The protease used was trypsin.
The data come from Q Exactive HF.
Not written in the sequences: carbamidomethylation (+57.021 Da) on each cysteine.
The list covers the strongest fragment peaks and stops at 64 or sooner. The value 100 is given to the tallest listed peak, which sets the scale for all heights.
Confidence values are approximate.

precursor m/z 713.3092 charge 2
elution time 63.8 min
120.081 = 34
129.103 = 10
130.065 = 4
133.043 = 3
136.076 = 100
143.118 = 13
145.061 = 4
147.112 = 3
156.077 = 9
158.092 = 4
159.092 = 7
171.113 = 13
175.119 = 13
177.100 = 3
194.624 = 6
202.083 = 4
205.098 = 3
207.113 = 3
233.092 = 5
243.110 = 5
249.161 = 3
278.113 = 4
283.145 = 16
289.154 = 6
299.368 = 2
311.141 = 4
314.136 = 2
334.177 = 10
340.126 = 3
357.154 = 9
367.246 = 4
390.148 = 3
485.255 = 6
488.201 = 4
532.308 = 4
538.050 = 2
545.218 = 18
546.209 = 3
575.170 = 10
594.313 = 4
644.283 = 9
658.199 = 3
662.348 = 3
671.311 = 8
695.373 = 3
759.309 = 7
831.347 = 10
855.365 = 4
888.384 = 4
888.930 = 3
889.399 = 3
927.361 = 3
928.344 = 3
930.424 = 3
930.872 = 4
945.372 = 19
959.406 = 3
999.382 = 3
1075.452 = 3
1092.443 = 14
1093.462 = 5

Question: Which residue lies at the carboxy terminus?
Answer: Histidine [H].

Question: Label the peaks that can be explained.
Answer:
120.081 immonium F
136.076 immonium Y
143.118 a2
156.077 y1
171.113 b2
202.083 internal-NS
205.098 internal-FG
243.110 y2
283.145 internal-YF-CO
311.141 internal-YF
314.136 y6-NH3 2+
334.177 b3
340.126 y3-NH3
357.154 y3
390.148 internal-GMNS
488.201 y4
545.218 y5
644.283 y6
759.309 y7
927.361 y9-H2O
928.344 y9-NH3
945.372 y9
1092.443 y10

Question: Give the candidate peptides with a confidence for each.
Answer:
1) VAYFGEDVGMNSH, probability 0.99

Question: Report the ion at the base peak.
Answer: The peak at m/z 136.076 is assigned to immonium Y, which represents the immonium ion of tyrosine.

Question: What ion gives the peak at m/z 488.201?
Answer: m/z 488.201: y4, the last 4 residues (MNSH), charge 1+.